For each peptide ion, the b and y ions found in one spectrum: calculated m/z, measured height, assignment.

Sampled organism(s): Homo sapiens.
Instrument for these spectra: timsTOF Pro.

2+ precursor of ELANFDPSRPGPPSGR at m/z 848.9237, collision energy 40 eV
314.171,88.1 [b(3)+] 428.214,84.8 [b(4)+] 513.278,66.1 [y(5)+] 575.282,64.4 [b(5)+] 667.352,52.5 [y(7)+]
690.309,100.0 [b(6)+] 1007.538,47.5 [y(10)+] 1030.495,16.9 [b(9)+]

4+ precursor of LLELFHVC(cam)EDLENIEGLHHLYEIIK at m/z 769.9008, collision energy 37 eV
227.175,53.8 [b(2)+] 260.197,62.2 [y(2)+] 356.218,24.4 [b(3)+] 373.281,43.7 [y(3)+] 458.269,28.6 [y(7)++]
469.302,31.1 [b(4)+] 502.324,85.7 [y(4)+] 506.768,47.9 [b(8)++] 526.798,51.3 [y(8)++] 611.851,19.3 [y(10)++]
628.803,100.0 [b(10)++] 665.387,40.3 [y(5)+] 676.372,32.8 [y(11)++] 732.914,50.4 [y(12)++] 778.471,42.8 [y(6)+]
789.936,39.5 [y(13)++] 806.887,29.4 [b(13)++] 852.498,9.2 [b(7)+] 854.457,80.7 [y(14)++] 863.429,8.4 [b(14)++]
910.999,60.5 [y(15)++] 915.530,17.7 [y(7)+] 968.512,21.0 [y(16)++] 1033.034,26.0 [y(17)++] 1052.589,31.1 [y(8)+]
1113.049,50.4 [y(18)++] 1150.062,19.3 [b(19)++] 1162.583,8.4 [y(19)++] 1222.694,38.6 [y(10)+] 1231.113,44.5 [y(20)++]
1256.598,28.6 [b(10)+] 1288.136,38.6 [b(21)++] 1304.647,42.0 [y(21)++] 1369.682,23.5 [b(11)+] 1498.725,10.1 [b(12)+]

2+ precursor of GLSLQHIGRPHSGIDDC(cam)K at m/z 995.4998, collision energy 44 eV
371.229,23.1 [b(4)+] 422.170,100.0 [y(3)+] 749.430,78.9 [b(7)+] 794.335,69.2 [y(7)+] 1059.606,94.2 [b(10)+]

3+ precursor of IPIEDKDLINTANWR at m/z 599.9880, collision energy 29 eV
324.228,48.3 [b(3)+] 361.198,58.4 [y(2)+] 381.188,64.1 [y(6)++] 406.213,57.3 [b(7)++] 437.730,76.4 [y(7)++]
475.241,100.0 [y(3)+] 546.278,30.3 [y(4)+] 568.298,31.5 [b(5)+] 615.833,78.7 [y(10)++] 626.843,25.9 [b(11)++]
647.326,52.8 [y(5)+] 673.347,49.4 [y(11)++] 737.868,11.2 [y(12)++] 761.369,76.4 [y(6)+] 794.410,64.1 [y(13)++]
811.420,32.6 [b(7)+] 812.422,40.5 [b(14)++] 842.936,25.9 [y(14)++] 874.453,48.3 [y(7)+] 924.504,41.6 [b(8)+]
987.537,13.5 [y(8)+] 1102.564,57.3 [y(9)+]

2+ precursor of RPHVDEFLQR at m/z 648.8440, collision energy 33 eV
416.262,40.4 [y(3)+] 563.330,19.3 [y(4)+] 605.315,91.2 [b(5)+] 692.373,100.0 [y(5)+] 734.358,40.4 [b(6)+]
906.468,63.1 [y(7)+] 994.510,84.2 [b(8)+] 1140.580,40.4 [y(9)+]